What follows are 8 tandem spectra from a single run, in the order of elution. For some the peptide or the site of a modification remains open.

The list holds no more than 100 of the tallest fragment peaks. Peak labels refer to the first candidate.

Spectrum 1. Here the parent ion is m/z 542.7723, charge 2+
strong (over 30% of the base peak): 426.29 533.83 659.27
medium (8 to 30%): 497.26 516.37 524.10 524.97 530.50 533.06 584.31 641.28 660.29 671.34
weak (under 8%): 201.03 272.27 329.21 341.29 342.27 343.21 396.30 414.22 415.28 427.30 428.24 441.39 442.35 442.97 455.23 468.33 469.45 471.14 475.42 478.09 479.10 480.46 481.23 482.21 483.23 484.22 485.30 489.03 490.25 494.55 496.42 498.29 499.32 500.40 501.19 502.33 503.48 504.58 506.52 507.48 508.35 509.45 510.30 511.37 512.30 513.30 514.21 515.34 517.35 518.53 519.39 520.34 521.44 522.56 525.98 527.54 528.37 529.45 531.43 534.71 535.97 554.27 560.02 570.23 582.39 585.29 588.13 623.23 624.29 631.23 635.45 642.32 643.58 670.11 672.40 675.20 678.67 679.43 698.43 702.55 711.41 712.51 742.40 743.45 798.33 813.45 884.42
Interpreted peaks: 426.29 -> y4+, 497.26 -> y5+ +A, 584.31 -> y6+ +S, 671.34 -> y7+ +S, 742.40 -> y8+ +A, 813.45 -> y9+ +A, 343.21 -> b4+, 414.22 -> b5+ +A, 501.19 -> b6+ +S, 659.27 -> b8+ +SA, 483.23 -> b6-H2O+, 570.23 -> b7-H2O+, 641.28 -> b8-H2O+, 533.83 -> precursor-H2O++, 415.28 -> b5+ iso1, 427.30 -> y4+ iso1, 498.29 -> y5+ iso1, 585.29 -> y6+ iso1, 642.32 -> b8-H2O+ iso1, 660.29 -> b8+ iso1, 672.40 -> y7+ iso1, 743.45 -> y8+ iso1
Call: AEAAASSAPPGR
Certainty: very strong, 99%

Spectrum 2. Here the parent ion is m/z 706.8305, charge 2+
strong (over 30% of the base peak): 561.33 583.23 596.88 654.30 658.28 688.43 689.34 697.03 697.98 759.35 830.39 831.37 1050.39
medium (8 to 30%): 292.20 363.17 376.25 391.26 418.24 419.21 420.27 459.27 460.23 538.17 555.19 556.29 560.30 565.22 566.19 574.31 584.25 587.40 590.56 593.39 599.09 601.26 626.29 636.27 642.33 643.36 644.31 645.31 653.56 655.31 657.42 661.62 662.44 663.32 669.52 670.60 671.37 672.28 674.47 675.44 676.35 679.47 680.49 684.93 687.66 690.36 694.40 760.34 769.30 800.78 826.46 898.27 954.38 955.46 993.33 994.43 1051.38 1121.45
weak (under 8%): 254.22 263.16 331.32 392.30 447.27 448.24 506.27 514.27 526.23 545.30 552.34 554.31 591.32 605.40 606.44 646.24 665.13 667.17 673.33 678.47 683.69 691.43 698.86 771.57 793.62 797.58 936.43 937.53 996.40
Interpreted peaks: 459.27 -> y4+, 587.40 -> y5+ +Q, 644.31 -> y6+ +G, 759.35 -> y7+ +N(deam), 830.39 -> y8+ +A, 1050.39 -> y10+ +GY, 561.33 -> y11++ +A, 596.88 -> y12++ +A, 678.47 -> y13++ +Y, 292.20 -> b3+ +GYA, 363.17 -> b4+ +A, 583.23 -> b6+ +GY, 654.30 -> b7+ +A, 769.30 -> b8+ +N(deam), 826.46 -> b9+ +G, 954.38 -> b10+ +Q, 565.22 -> b6-H2O+, 636.27 -> b7-H2O+, 936.43 -> b10-H2O+, 555.19 -> a6+, 626.29 -> y6-H2O+ or a7+, 993.33 -> y9+ or b11-H2O+, 1121.45 -> y11+ or b12-H2O+, 697.98 -> precursor-H2O++, 460.23 -> y4+ iso1, 566.19 -> b6-H2O+ iso1, 584.25 -> b6+ iso1, 645.31 -> y6+ iso1, 655.31 -> b7+ iso1, 760.34 -> y7+ iso1, 831.37 -> y8+ iso1, 955.46 -> b10+ iso1, 1051.38 -> y10+ iso1
Call: GYAAGYAN(deam)GQGQVR
Certainty: very strong, 99%

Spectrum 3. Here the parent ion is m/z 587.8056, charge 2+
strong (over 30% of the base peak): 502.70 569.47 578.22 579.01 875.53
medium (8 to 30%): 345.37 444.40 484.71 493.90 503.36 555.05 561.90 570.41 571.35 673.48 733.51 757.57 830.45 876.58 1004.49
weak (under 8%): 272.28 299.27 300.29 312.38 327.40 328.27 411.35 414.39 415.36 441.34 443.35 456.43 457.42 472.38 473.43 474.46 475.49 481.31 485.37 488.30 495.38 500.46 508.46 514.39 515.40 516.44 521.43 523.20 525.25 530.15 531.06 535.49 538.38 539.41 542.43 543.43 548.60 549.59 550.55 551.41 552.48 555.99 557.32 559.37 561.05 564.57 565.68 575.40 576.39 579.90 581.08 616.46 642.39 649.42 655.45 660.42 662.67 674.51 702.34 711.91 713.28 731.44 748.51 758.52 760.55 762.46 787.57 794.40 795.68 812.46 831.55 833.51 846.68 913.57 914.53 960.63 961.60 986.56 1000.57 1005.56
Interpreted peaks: 345.37 -> y3+ +GIR, 444.40 -> y4+ +V, 515.40 -> y5+ +A, 616.46 -> y6+ +T, 673.48 -> y7+ +G, 760.55 -> y8+ +S, 875.53 -> y9+ +N(deam), 1004.49 -> y10+ +E, 502.70 -> y10++, 415.36 -> b4+, 559.37 -> b6+ +SG, 660.42 -> b7+ +T, 731.44 -> b8+ +A, 830.45 -> b9+ +V, 1000.57 -> b11+ +GI, 655.45 -> y7-H2O+, 986.56 -> y10-H2O+, 493.90 -> y10-H2O++, 642.39 -> b7-H2O+, 812.46 -> b9-H2O+, 272.28 -> a3+, 579.01 -> precursor-H2O++, 674.51 -> y7+ iso1, 831.55 -> b9+ iso1, 876.58 -> y9+ iso1, 1005.56 -> y10+ iso1
Call: AVEN(deam)SGTAVGIR
Certainty: very strong, 99%

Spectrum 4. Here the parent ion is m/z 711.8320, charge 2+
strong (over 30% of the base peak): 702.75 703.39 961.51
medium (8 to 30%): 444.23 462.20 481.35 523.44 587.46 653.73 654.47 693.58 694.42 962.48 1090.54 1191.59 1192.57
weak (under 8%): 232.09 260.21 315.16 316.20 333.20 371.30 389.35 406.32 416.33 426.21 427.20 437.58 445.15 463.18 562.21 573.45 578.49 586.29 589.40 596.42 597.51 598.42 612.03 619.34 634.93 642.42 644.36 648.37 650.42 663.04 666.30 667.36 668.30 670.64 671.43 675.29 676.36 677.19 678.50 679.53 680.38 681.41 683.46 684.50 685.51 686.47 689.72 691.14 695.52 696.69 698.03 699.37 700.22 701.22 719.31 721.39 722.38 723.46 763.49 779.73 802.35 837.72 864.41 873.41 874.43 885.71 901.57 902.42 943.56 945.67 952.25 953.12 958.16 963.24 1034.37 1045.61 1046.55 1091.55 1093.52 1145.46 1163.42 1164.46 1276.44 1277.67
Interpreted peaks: 260.21 -> y2+ +LK, 389.35 -> y3+ +E, 589.40 -> y5+ +SL, 763.49 -> y6+ +C(pam), 864.41 -> y7+ +T, 961.51 -> y8+ +P, 481.35 -> y8++, 1090.54 -> y9+ +E, 1191.59 -> y10+ +T, 232.09 -> b2+ +C(cam)A, 333.20 -> b3+ +T, 462.20 -> b4+ +E, 1163.42 -> b10+, 371.30 -> y3-H2O+, 943.56 -> y8-H2O+, 587.46 -> y10-H2O++, 315.16 -> b3-H2O+, 444.23 -> b4-H2O+, 1145.46 -> b10-H2O+, 702.75 -> precursor-H2O++, 463.18 -> b4+ iso1, 962.48 -> y8+ iso1, 1091.55 -> y9+ iso1, 1164.46 -> b10+ iso1, 1192.57 -> y10+ iso1
Call: C(cam)ATEPTC(pam)SLELK
Certainty: moderate, 70%
Also possible: none of these [very weak, 30%]

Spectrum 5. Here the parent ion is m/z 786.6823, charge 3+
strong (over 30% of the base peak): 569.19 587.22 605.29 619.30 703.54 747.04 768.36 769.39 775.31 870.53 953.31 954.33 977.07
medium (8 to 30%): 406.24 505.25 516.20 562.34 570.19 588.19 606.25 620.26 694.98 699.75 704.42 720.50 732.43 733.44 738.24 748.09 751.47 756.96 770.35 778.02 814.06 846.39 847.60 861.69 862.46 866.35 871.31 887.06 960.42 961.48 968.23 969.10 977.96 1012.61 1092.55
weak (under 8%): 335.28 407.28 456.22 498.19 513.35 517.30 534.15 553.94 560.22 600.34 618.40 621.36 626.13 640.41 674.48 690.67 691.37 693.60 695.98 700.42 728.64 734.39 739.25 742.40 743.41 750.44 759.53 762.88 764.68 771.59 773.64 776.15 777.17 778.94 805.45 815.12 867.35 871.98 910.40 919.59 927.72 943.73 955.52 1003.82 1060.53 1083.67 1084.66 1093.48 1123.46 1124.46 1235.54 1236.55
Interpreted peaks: nothing assigned
Call: none found

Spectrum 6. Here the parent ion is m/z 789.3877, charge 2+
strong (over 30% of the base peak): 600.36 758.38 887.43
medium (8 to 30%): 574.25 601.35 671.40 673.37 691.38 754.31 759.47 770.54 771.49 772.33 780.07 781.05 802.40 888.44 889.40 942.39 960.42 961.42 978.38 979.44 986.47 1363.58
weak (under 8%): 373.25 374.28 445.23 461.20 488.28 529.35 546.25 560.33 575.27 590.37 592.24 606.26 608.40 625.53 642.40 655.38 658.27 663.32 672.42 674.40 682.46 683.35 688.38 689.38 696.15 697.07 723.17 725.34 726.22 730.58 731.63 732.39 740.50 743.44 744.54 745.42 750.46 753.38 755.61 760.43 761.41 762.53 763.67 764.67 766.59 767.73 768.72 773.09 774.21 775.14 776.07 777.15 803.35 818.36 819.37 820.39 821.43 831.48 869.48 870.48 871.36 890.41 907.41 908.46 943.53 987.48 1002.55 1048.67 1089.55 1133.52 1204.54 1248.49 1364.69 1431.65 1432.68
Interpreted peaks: 373.25 -> y3+ +PEK, 488.28 -> y4+ +D, 658.27 -> y6+ +GI, 818.36 -> y7+ +C(cam), 889.40 -> y8+ +A, 1002.55 -> y9+ +L, 688.38 -> b6+, 1089.55 -> b10+, 1204.54 -> b11+ +D, 871.36 -> y8-H2O+, 671.40 -> b6-NH3+, 780.07 -> precursor-H2O++, 672.42 -> b6-NH3+ iso1, 819.37 -> y7+ iso1, 890.41 -> y8+ iso1
Call: MVAC(cam)LLAC(cam)GIDPEK as its M+1 isotope
Certainty: moderate, 75%
Also possible: none of these [very weak, 25%]

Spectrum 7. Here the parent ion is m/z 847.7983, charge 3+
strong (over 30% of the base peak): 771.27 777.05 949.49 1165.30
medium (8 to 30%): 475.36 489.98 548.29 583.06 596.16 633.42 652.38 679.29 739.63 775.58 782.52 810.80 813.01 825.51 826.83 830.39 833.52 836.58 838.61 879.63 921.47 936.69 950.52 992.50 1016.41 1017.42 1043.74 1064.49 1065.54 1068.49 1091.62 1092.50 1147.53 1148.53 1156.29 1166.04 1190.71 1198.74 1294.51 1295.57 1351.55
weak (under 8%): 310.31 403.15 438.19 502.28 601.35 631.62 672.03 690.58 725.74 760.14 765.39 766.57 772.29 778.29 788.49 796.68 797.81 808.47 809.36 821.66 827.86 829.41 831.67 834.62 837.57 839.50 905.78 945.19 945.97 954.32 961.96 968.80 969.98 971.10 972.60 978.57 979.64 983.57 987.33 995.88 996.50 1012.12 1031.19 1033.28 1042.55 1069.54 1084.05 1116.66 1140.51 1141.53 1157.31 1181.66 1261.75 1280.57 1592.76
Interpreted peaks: nothing assigned
Call: no reliable match

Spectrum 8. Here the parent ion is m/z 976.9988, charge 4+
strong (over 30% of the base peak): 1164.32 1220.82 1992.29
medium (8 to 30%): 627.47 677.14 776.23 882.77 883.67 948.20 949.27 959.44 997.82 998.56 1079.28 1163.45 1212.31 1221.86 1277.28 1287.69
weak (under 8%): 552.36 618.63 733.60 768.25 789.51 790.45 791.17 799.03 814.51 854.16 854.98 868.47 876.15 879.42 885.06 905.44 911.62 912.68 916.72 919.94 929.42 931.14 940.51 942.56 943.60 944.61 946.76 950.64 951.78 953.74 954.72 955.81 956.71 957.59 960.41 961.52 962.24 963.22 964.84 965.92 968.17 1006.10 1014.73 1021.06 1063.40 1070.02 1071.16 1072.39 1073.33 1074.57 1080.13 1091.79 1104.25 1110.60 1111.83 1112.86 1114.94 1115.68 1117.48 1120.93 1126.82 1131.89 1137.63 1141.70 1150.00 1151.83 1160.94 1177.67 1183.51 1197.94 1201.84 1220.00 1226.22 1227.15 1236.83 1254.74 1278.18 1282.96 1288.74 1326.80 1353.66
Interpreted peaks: 905.44 -> y8+, 882.77 -> y17++, 948.20 -> y18++ +M, 997.82 -> y19++ +V, 1079.28 -> y20++ +Y, 1163.45 -> y22++ +PA, 776.23 -> y22+++, 1220.82 -> y23++ +N, 1277.28 -> y24++ +I, 1326.80 -> y25++ +V, 940.51 -> b8+, 627.47 -> b11++ +ELA, 677.14 -> b12++ +V
Call: ELPDEDKIELAVINPAYVMGPVIN(deam)GSM(ox)STSSEVVKR
Certainty: weak, 45%
Also possible: ELPDEDKIELAVINPAYVMGPVINGSM(ox)STSSEVVKR as its M+1 isotope [very weak, 25%]; ELPDEDKIELAVIN(deam)PAYVMGPVINGSM(ox)STSSEVVKR [very weak, 5%]; none of these [very weak, 25%]

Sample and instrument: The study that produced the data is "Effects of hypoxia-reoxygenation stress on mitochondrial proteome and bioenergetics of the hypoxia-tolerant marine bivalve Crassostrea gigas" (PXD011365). The sample comes from Magallana gigas. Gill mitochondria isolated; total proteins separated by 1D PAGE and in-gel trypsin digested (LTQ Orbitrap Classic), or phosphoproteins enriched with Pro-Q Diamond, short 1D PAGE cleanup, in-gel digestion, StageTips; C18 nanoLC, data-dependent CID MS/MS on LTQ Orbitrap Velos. Digestion was done with trypsin. Peptides were fragmented with CID. Fragment masses are of low resolution, good to about 0.5 m/z.